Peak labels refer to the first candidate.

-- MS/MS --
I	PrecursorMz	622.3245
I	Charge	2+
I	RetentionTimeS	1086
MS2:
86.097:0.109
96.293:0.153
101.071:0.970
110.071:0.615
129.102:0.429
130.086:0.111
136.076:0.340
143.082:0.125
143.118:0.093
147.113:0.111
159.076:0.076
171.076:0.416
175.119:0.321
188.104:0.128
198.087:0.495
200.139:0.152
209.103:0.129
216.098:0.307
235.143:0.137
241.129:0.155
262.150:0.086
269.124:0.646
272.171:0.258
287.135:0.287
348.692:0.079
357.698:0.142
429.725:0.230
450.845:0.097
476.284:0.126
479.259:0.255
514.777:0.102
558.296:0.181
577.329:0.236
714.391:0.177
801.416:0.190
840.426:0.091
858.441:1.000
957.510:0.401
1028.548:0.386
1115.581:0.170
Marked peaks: imm L/I at 86.097, a1 at 101.071, imm H at 110.071, internal SA at 159.076, y1 at 175.119, a2 at 188.104, b2-H2O at 198.087, b2 at 216.098, y2 at 262.150, b3-H2O at 269.124, b3 at 287.135, y6-H2O²⁺ at 348.692, y6²⁺ at 357.698, y8²⁺ at 429.725, y4 at 476.284, y9²⁺ at 479.259, y10²⁺ at 514.777, y11²⁺ at 558.296, y5 at 577.329, y6 at 714.391, y7 at 801.416, y8-H2O at 840.426, y8 at 858.441, y9 at 957.510, y10 at 1028.548, y11 at 1115.581
Peptide call: [Carbamidomethyl]-ASAVGSHTTLSR
How sure: 85%
Other candidates: anything else, probability 15%
Modified residues: carbamidomethylation on the N-terminus | Molecular formula: C50H86N18O19 | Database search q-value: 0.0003 | Observed mass: 1242.634 Da

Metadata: Sample from Escherichia coli. Digestion: trypsin. Peptides were fragmented with HCD and the spectra were recorded on Q Exactive.